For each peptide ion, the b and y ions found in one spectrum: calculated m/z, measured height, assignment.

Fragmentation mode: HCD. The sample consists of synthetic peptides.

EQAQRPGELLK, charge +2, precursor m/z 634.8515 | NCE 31
147.113 969 y1
258.108 280 b2
260.197 609 y2
329.146 50 b3
373.281 190 y3
448.715 140 b8^2
470.782 40 y8^2
502.324 30 y4
505.257 310 b9^2
506.301 190 y9^2
570.330 440 y10^2
613.305 320 b5
656.398 410 y6
767.379 60 b7
812.499 200 y7
896.422 819 b8
940.557 180 y8
1009.506 999 b9
1011.595 609 y9
1122.590 989 b10

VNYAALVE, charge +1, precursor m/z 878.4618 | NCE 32
148.060 40 y1
214.119 999 b2
247.129 340 y2
377.182 879 b3
431.250 20 y4
448.219 450 b4
519.256 729 b5
632.340 519 b6
665.350 20 y6
731.409 80 b7

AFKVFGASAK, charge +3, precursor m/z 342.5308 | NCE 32
147.113 809 y1
218.150 549 y2
219.113 80 b2
305.182 999 y3
340.192 30 y7^2
347.208 70 b3
376.219 280 y4
404.240 170 y8^2
433.241 979 y5
446.276 260 b4
580.309 999 y6
650.366 40 b6
679.377 919 y7
807.472 70 y8

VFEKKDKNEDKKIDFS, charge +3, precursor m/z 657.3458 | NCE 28
106.050 106 y1
247.144 510 b2
253.118 446 y2
368.145 43 y3
369.213 43 y6^2
376.187 128 b3
426.727 64 y7^2
438.253 128 b7^2
495.274 106 b8^2
504.282 43 b4
548.269 170 y9^2
559.796 234 b9^2
609.324 128 y5
612.317 361 y10^2
617.309 340 b10^2
632.377 128 b5
669.830 149 y11^2
681.357 170 b11^2
733.878 383 y12^2
737.419 234 y6
745.404 234 b12^2
747.404 255 b6
797.925 553 y13^2
801.946 213 b13^2
852.446 128 y7
859.460 446 b14^2
862.447 999 y14^2
875.499 64 b7
932.994 128 b15^2
935.981 425 y15^2
981.489 64 y8
1095.532 64 y9
1118.584 43 b9
1233.611 43 b10

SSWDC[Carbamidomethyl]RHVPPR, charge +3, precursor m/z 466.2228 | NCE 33
175.071 160 b2
175.119 360 y1
185.116 60 y3^2
272.172 100 y2
303.180 40 y5^2
369.224 859 y3
381.230 30 y6^2
461.245 999 y7^2
465.188 170 b7^2
468.293 130 y4
514.722 30 b8^2
518.759 609 y8^2
605.352 100 y5
611.799 829 y9^2
655.315 330 y10^2
792.309 40 b6
929.368 90 b7